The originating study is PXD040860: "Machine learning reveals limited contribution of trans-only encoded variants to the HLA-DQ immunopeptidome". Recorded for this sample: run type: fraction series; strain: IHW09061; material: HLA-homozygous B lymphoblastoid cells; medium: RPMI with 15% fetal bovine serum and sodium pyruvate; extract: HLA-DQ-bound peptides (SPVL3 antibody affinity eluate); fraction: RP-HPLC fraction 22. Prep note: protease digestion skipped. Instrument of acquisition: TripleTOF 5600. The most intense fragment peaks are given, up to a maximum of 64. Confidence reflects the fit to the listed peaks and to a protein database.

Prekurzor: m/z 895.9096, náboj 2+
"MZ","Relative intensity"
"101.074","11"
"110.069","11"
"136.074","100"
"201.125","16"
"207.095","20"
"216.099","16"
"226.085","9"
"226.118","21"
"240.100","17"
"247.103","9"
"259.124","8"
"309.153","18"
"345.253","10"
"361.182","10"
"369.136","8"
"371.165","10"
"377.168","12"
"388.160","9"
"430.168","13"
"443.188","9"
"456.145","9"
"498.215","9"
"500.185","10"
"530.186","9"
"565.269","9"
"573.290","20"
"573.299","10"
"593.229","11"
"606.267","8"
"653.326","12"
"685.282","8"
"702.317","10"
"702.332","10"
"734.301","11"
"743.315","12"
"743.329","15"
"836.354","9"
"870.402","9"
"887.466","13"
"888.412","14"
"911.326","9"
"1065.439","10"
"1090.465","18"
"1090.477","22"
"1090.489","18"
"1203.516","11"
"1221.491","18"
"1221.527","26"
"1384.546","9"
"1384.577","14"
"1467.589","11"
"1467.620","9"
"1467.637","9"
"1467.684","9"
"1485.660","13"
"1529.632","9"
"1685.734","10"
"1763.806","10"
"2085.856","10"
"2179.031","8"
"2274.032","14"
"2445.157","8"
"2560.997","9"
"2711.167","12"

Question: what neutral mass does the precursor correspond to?
1789.805 Da, found by subtracting 1.00728 from the m/z and multiplying the difference by 2.

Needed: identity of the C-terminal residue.
It is serine (S).

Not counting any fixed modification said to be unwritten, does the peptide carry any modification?
No reportable modification.

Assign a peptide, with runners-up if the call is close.
KSEVEEWSDMYTVTS - 99%

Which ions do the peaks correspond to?
Y immonium (136.07), y2 (207.10), b5 (573.29), b6 (702.33), b12-18^2 (734.30), b12^2 (743.32), b7-18 (870.40), b7 (888.41), b9 (1090.47), b10-18 (1203.52), b10 (1221.53), b11 (1384.58), b12-18 (1467.62), b14 (1685.73)